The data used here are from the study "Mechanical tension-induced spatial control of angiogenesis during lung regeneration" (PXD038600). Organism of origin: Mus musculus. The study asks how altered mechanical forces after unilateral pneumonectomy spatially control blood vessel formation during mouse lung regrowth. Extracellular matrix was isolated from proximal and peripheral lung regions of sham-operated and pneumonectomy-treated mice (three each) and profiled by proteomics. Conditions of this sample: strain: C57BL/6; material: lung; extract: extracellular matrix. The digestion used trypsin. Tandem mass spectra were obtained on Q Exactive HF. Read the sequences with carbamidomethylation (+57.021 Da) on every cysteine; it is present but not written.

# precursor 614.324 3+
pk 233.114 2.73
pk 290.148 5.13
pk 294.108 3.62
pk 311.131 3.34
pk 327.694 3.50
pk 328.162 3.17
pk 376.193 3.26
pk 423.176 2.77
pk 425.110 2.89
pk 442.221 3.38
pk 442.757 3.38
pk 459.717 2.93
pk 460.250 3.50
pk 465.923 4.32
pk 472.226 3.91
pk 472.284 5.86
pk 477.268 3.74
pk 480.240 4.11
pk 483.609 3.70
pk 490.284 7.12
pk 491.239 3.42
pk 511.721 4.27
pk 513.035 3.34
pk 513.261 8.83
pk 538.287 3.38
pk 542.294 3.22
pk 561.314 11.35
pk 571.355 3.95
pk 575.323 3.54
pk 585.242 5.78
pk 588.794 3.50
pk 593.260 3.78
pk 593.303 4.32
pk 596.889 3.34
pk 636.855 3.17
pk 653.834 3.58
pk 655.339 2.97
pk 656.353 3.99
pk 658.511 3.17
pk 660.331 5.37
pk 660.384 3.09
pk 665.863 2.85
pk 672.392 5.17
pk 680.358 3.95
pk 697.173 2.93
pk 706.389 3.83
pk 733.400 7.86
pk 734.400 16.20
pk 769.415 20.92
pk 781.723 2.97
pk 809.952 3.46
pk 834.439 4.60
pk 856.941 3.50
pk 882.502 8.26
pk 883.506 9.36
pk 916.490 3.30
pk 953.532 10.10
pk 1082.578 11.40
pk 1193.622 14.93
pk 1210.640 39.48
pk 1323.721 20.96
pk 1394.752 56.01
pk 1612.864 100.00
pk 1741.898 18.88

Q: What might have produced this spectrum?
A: VEFAALQEALAHALTEK
Reliability: 99%
Runners-up: none close

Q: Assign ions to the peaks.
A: 1612.864 [y15] | 1394.752 [y13] | 1210.640 [y11] | 1323.721 [y12] | 769.415 [y7] | 1741.898 [y16] | 1193.622 [y11-NH3] | 1082.578 [y10] | 561.314 [y5] | 953.532 [y9] | 882.502 [y8] | 733.400 [y14++] | 490.284 [y4] | 290.148 [FAA internal] | 680.358 [y6-H2O] | 477.268 [y9++]